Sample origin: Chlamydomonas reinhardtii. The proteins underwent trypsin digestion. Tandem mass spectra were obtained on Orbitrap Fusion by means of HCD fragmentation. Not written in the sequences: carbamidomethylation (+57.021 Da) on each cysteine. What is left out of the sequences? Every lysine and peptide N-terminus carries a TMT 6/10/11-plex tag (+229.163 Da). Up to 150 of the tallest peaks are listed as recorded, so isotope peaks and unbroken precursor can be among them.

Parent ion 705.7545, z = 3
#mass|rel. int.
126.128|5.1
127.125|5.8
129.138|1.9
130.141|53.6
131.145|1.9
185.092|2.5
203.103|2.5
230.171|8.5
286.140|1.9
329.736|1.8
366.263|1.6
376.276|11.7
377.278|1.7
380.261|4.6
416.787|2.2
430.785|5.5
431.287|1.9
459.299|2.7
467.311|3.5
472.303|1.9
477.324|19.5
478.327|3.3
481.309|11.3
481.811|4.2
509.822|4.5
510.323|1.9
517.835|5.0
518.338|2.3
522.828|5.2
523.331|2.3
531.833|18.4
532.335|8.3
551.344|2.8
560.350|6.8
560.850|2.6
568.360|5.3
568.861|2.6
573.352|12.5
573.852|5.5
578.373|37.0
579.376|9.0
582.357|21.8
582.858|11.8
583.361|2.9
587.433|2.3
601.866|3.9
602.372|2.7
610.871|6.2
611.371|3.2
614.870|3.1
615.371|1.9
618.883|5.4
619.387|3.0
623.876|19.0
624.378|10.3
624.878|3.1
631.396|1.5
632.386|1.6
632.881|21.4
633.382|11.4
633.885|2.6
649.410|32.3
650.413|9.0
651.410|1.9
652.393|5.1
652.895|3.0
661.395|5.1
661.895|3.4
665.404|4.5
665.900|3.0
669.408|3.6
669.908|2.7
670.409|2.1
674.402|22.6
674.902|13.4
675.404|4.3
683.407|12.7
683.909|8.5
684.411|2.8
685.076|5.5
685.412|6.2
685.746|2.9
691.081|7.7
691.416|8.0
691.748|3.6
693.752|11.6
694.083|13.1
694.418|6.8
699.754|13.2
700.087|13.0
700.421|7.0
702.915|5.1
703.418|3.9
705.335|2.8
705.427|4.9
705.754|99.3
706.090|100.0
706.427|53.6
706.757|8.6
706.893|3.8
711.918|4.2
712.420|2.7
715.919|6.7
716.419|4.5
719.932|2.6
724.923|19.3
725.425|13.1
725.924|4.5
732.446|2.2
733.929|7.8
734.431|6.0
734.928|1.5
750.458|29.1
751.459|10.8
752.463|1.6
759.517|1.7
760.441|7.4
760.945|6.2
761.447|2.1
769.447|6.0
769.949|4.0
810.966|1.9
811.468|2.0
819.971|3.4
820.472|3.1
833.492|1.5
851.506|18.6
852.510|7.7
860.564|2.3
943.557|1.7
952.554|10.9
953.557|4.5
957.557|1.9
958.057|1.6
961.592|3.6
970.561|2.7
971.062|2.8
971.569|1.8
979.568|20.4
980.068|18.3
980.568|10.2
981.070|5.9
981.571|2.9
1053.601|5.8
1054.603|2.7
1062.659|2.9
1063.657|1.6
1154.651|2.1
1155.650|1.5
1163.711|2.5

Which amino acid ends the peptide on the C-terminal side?
Lysine, i.e. K.

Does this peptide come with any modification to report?
No, there is none to report.

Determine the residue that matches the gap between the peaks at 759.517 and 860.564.
Delta = 101.047; match: threonine (T) (residue mass 101.048).

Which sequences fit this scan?
KATTTTTTTTATTK
Certainty: confident, 99%
Alternative assignments: n/a

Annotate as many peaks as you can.
376.28 is y1, 477.32 is y2, 578.37 is y3, 649.41 is y4, 750.46 is y5, 851.51 is y6, 952.55 is y7, 1053.60 is y8, 1154.65 is y9, 587.43 is b1, 329.74 is b2^2, 759.52 is b3, 380.26 is b3^2, 860.56 is b4, 430.79 is b4^2, 481.31 is b5^2, 1062.66 is b6, 531.83 is b6^2, 1163.71 is b7, 582.36 is b7^2, 632.88 is b8^2, 683.41 is b9^2, 733.93 is b10^2, 769.45 is b11^2, 819.97 is b12^2, 631.40 is y4-H2O, 632.39 is y4-NH3, 732.45 is y5-H2O, 833.49 is y6-H2O, 472.30 is b5-H2O^2, 522.83 is b6-H2O^2, 573.35 is b7-H2O^2, 623.88 is b8-H2O^2, 674.40 is b9-H2O^2, 724.92 is b10-H2O^2, 760.44 is b11-H2O^2, 810.97 is b12-H2O^2, 699.75 is precursor-H2O^3, 705.75 is precursor^3, 185.09 is internal-TT-H2O, 203.10 is internal-TT, 230.17 is intact tag, 126.13 is reporter, 127.13 is reporter, 129.14 is reporter, 130.14 is reporter, 131.15 is reporter, 377.28 is y1+i, 431.29 is b4^2+i, 478.33 is y2+i, 481.81 is b5^2+i, 523.33 is b6-H2O^2+i, 532.34 is b6^2+i, 573.85 is b7-H2O^2+i, 579.38 is y3+i, 582.86 is b7^2+i, 583.36 is b7^2+2i, 624.38 is b8-H2O^2+i, 624.88 is b8-H2O^2+2i, 633.38 is b8^2+i, 633.89 is b8^2+2i, 650.41 is y4+i, 651.41 is y4+2i, 674.90 is b9-H2O^2+i, 675.40 is b9-H2O^2+2i, 683.91 is b9^2+i, 684.41 is b9^2+2i, 700.09 is precursor-H2O^3+i, 700.42 is precursor-H2O^3+2i, 706.09 is precursor^3+i, 706.43 is precursor^3+2i, 706.76 is precursor^3+3i, 725.43 is b10-H2O^2+i, 725.92 is b10-H2O^2+2i, 734.43 is b10^2+i, 734.93 is b10^2+2i, 751.46 is y5+i, 752.46 is y5+2i, 760.95 is b11-H2O^2+i, 761.45 is b11-H2O^2+2i, 769.95 is b11^2+i, 811.47 is b12-H2O^2+i, 820.47 is b12^2+i, 852.51 is y6+i, 953.56 is y7+i, 1054.60 is y8+i, 1063.66 is b6+i, 1155.65 is y9+i

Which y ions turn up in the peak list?
y1, y2, y3, y4, y5, y6, y7, y8 and y9.

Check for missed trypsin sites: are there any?
1 found, after K1.

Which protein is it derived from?
Uncharacterized protein (CHLRE_07g349200v5, A0A2K3DL49), residues 138 to 151.

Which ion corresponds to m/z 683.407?
m/z 683.407 is labelled b9^2, which refers to the first 9 residues (KATTTTTTT), charge 2+.